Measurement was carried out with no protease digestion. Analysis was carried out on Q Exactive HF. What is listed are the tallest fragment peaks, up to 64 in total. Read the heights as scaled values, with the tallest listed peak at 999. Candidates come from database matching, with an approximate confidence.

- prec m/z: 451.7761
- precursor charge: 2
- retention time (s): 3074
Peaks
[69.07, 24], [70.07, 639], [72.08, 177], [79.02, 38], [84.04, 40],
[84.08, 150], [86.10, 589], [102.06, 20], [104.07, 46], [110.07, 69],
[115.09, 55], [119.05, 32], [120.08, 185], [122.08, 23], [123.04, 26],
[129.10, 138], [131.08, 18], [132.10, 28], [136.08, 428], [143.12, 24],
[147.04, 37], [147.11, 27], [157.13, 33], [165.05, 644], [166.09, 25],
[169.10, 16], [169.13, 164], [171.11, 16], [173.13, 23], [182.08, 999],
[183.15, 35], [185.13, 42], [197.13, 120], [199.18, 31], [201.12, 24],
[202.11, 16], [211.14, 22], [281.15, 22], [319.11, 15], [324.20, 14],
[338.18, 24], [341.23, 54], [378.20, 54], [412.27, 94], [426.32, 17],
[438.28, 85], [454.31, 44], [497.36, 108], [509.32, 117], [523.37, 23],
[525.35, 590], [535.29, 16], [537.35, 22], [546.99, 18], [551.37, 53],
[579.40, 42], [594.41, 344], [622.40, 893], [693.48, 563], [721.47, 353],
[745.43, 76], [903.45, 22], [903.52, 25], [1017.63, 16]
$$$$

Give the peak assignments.
| m/z | ion |
|---|---|
| 70.07 | imm. P |
| 72.08 | imm. V |
| 86.10 | imm. L/I |
| 136.08 | imm. Y |
| 157.13 | a2 |
| 169.10 | AP internal |
| 169.13 | PV-CO internal |
| 182.08 | y1 |
| 185.13 | b2 |
| 197.13 | PV internal |
| 281.15 | y2 |
| 324.20 | b3-NH3 |
| 341.23 | b3 |
| 378.20 | y3 |
| 412.27 | ARLA internal |
| 426.32 | a4 |
| 438.28 | RLAP internal |
| 454.31 | b4 |
| 497.36 | a5 |
| 525.35 | b5 |
| 594.41 | a6 |
| 622.40 | b6 |
| 693.48 | a7 |
| 721.47 | b7 |

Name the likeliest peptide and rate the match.
LARLAPVY
Posterior probability: 0.99

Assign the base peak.
The ion y1 gives the peak at m/z 182.08; it corresponds to the last residue (Y), charge 1+.

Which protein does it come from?
DNA-directed RNA polymerase III subunit RPC1 (POLR3A, O14802, Homo sapiens), residues 683 to 690.

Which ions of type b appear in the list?
b2, b3, b4, b5, b6 and b7.

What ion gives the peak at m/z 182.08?
What appears at m/z 182.08 is y1, namely the last residue (Y), charge 1+.